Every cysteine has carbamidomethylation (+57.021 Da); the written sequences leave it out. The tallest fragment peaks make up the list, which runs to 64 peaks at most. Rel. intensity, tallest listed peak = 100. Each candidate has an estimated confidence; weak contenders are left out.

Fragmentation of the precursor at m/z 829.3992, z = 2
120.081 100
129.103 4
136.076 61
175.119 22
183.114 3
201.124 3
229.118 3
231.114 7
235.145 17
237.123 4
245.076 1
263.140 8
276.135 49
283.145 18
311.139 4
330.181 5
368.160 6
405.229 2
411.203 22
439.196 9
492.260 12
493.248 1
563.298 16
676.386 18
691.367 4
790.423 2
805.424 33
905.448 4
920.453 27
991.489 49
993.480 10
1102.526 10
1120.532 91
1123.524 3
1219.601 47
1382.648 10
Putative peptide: AGFYVEADELASMVR, 99%
Mods: none; Molecular formula: C73H112N18O24S; Precursor mass error: +1.3 ppm; Share of listed intensity explained: 92%; Measured neutral mass: 1656.784 Da; Order not shown by the fragments: A1-F3, M13-V14
Identified fragments: y1 (175.119), y3 (405.229), y4 (492.260), y5 (563.298), y6 (676.386), y7 (805.424), y8 (920.453), y9 (991.489), y10 (1120.532), y11 (1219.601), b3 (276.135), b4 (439.196), y10-H2O (1102.526), a4 (411.203), int VE-CO (201.124), int VE (229.118), int YV-CO (235.145), int DE (245.076), int YV (263.140), int FY-CO (283.145), int FY (311.139), int GFY (368.160), immonium F (120.081), immonium Y (136.076)

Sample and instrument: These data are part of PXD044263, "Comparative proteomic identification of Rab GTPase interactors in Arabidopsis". Sample: Arabidopsis thaliana. Conditions of this sample: strain: Col-0; material: roots; treatment: naphthyl acetic acid; dose: 5 µM; time: 3 days after treatment (17 days growth); medium: 0.3x Murashige and Skoog, 1% sucrose, liquid; extract: anti-GFP co-immunoprecipitation of crosslinked microsomes. Enzymatic digestion was performed using trypsin. Acquisition instrument: Q Exactive.